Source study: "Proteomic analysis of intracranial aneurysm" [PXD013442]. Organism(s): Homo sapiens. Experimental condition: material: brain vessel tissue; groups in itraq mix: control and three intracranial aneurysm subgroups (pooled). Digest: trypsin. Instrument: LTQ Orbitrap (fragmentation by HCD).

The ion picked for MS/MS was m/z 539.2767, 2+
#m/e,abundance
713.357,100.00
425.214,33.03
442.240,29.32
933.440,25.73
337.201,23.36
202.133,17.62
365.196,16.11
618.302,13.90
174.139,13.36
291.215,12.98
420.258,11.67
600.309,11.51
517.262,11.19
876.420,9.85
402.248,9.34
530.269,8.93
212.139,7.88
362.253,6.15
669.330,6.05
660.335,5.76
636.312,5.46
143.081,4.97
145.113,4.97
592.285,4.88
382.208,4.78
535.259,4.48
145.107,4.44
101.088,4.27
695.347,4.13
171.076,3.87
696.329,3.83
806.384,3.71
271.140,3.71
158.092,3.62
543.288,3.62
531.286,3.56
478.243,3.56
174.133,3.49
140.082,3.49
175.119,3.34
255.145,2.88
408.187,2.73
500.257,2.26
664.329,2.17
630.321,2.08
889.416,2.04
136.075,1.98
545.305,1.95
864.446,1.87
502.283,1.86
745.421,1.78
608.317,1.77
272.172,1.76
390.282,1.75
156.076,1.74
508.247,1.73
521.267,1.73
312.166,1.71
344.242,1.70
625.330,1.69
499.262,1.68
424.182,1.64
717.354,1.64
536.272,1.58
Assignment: [iTRAQ4plex]-GSFSPEGPR
Confidence: probable, 90%
Other possibilities: none found
Modified residues: an iTRAQ 4-plex tag on the N-terminus
Calculated monoisotopic mass: 1076.5373 Da
Precursor error: +1.5 ppm
Protein: Heat shock factor protein 4 (HSF4, Q9ULV5)
Position in protein: 337-345
Residues whose order the peaks leave open: S2-G7
Matched peaks: 158.092 -> y_1-NH3 | 174.133 -> a_1 | 175.119 -> y_1 | 202.133 -> b_1 | 255.145 -> y_2-NH3 | 272.172 -> y_2 | 312.166 -> y_3-NH3 | 530.269 -> parent-H2O++ | 806.384 -> b_7 | 876.420 -> y_8